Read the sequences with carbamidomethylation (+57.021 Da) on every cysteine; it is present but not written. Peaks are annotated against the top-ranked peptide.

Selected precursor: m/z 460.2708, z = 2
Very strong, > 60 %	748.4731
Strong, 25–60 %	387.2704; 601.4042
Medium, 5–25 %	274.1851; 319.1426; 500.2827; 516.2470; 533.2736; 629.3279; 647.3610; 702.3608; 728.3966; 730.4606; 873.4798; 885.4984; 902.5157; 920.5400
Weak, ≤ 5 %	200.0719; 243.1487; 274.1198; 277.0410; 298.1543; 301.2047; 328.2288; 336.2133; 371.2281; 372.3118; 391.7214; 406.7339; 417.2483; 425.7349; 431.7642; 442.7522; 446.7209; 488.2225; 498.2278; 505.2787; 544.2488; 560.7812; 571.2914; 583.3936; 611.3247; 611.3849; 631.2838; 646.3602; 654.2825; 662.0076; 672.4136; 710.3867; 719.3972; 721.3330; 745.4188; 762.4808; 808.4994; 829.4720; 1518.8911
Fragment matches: y2 at 274.1851, y4++ at 301.2047, b3 at 319.1426, y3 at 387.2704, y6++ at 431.7642, a4 at 505.2787, b4-NH3 at 516.2470, b4 at 533.2736, y4-H2O at 583.3936, y4 at 601.4042, b5-NH3 at 629.3279, b5 at 646.3602, b6-NH3 at 728.3966, b6 at 745.4188, y5 at 748.4731
Plausible peptides:
#1 GNFK(+86.04)LVR (90%)
Theoretical neutral mass: 918.5287 Da | Taxon: Mus musculus | Neutral mass: 918.527 Da | Residues whose order the peaks leave open: none

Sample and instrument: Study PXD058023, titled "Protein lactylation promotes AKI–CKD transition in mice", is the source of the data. This one is from Mus musculus. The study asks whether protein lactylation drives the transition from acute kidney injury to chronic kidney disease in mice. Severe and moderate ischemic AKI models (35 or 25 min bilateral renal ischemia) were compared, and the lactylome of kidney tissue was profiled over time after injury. Recorded for this sample: material: kidney. Proteolysis was carried out with trypsin. Acquisition instrument: timsTOF Pro. Where isotope peaks gave a fragment's charge, it was converted to its singly charged m/z.